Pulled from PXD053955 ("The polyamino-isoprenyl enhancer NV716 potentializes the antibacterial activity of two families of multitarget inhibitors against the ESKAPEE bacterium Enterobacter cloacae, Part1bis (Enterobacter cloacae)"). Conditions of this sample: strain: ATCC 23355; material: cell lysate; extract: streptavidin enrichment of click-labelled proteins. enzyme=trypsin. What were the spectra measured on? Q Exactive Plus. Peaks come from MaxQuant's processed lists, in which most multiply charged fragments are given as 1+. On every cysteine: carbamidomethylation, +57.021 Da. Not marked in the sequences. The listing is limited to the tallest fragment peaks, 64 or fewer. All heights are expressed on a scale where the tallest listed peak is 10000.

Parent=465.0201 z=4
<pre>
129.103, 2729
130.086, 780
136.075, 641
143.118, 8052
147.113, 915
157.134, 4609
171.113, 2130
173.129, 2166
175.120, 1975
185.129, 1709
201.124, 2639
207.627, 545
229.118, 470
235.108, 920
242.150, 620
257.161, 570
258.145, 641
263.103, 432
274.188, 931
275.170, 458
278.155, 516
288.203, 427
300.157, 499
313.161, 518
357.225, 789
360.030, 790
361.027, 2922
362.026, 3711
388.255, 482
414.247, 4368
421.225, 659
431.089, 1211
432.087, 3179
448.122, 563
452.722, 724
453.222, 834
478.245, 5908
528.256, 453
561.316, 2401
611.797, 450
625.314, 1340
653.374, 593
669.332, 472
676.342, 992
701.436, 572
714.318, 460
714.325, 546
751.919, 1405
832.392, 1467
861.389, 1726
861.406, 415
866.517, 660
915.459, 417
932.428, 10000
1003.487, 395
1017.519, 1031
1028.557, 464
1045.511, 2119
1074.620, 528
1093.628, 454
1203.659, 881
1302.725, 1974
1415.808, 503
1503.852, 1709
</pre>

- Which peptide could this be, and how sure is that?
  GIAISLVEAHDHLLLQK (99%)

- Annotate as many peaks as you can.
  y1-H2O (129.103), y1-NH3 (130.086), a2 (143.118), y1 (147.113), b2 (171.113), b3 (242.150), y2-H2O (257.161), y2-NH3 (258.145), y2 (275.170), internal-VEA (300.157), y3 (388.255), y13 2+ (751.919), y7 (866.517), y9 (1074.620), y10 (1203.659), y11 (1302.725), y12 (1415.808)

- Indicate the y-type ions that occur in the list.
  y1, y2, y3, y7, y9, y10, y11, y12 and y13.